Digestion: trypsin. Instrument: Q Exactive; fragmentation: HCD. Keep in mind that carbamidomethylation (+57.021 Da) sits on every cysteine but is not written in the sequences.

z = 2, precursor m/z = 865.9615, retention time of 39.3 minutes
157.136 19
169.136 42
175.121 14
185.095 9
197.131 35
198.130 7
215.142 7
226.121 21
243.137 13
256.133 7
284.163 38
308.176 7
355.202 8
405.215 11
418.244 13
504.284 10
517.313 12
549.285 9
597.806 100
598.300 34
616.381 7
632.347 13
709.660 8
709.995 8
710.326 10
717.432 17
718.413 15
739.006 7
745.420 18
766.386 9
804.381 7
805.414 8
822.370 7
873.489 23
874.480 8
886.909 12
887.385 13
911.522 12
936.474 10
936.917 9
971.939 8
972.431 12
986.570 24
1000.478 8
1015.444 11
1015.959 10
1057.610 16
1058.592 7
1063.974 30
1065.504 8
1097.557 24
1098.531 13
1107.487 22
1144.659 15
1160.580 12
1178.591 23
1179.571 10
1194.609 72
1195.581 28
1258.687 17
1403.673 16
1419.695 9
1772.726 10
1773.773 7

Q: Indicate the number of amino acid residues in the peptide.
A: Length: 15 residues.

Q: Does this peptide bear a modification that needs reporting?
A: Nope.

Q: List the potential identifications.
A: {"LETENSALQLQVTER": "99%"}

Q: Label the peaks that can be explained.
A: y1 175.12, a2 215.14, b2 243.14, y3 405.22, y4 504.28, y5 632.35, y6 745.42, y7 873.49, y8 986.57, y9 1057.61, y10 1144.66, y11 1258.69

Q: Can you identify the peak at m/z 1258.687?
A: m/z 1258.687 is assigned as y11, that is, the last 11 residues (NSALQLQVTER), charge 1+.

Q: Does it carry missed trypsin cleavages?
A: No missed cleavages.

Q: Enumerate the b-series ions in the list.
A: b2.

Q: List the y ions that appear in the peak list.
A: y1, y3, y4, y5, y6, y7, y8, y9, y10 and y11.